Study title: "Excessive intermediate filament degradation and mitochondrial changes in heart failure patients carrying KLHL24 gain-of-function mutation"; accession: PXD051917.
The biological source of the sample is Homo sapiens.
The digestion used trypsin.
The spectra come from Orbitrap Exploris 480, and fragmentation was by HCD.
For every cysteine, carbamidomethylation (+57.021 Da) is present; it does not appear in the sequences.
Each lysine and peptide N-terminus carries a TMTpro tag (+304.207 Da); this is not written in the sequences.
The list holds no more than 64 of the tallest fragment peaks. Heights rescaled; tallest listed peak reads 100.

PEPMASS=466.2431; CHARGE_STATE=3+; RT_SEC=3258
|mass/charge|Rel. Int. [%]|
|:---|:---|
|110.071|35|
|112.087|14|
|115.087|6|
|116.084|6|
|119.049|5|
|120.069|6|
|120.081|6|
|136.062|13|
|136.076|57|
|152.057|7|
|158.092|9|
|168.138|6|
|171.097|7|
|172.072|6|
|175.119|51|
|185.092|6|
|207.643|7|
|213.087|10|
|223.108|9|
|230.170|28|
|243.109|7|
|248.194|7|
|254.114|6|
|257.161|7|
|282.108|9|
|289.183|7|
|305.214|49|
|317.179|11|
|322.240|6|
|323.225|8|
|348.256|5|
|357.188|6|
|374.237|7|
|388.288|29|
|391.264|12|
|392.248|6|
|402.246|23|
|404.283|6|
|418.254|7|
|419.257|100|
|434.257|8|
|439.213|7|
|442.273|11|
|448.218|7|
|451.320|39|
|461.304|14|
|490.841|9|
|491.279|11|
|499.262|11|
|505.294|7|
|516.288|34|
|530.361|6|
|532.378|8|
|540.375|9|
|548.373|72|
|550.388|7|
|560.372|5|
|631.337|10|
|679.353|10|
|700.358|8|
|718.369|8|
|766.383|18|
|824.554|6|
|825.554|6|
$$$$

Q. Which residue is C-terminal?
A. Arginine, symbol R.

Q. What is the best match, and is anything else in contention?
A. NPDSYNGAVR
Est. probability: 0.99

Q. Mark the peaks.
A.
ion	m/z
b1	419.257
immonium Y	136.076
y1	175.119
cleaved tag	305.214
y5	516.288
y4	402.246
y7	766.383
immonium R-17	112.087
a1	391.264
y5-17	499.262
y6	679.353
b3	631.337
y1-17	158.092
b4	718.369
b4-18	700.358
int. NGA	243.109
y2-17	257.161

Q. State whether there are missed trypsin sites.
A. Count: 0.

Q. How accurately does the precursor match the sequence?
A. The calculated m/z equals 466.2429; accordingly, the error equals +0.5 ppm.

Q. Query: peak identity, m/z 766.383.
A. The m/z 766.383 peak is y7, meaning the last 7 residues (SYNGAVR), charge 1+.